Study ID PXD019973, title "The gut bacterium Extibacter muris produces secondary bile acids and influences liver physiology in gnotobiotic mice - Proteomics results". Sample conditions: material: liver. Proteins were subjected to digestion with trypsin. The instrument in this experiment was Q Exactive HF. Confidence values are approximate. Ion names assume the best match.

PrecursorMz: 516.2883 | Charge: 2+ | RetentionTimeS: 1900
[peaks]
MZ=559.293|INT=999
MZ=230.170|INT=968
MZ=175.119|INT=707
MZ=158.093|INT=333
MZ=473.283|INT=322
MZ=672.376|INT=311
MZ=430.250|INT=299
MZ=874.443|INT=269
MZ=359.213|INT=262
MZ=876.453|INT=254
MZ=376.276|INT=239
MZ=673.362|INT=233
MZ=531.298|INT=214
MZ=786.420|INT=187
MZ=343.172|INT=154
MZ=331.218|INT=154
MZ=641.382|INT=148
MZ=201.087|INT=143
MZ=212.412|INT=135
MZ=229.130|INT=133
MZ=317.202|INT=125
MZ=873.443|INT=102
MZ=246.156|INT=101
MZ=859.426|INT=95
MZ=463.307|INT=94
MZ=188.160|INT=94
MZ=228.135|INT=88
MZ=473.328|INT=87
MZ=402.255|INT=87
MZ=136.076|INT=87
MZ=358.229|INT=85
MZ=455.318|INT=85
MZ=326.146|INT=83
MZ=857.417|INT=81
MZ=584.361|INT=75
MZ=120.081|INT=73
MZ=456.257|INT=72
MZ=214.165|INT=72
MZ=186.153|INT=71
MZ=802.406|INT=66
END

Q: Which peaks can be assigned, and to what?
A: 175.119 [y1 +R]; 246.156 [y2 +A]; 473.283 [y4 +LN]; 673.362 [y6 +AE]; 359.213 [b1 +(tmt)-E]; 430.250 [b2 +A]; 559.293 [b3 +E]; 672.376 [b4 +L]; 786.420 [b5 +N]; 158.093 [y1-NH3]; 229.130 [y2-NH3]; 343.172 [y3-NH3]; 456.257 [y4-NH3]; 331.218 [a1]; 402.255 [a2]; 531.298 [a3]; 201.087 [int(AE)]; 228.135 [int(LN)]; 230.170 [whole tag]

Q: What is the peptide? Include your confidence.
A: (tmt)-EAELNAR, firm, 99%

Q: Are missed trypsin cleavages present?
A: No.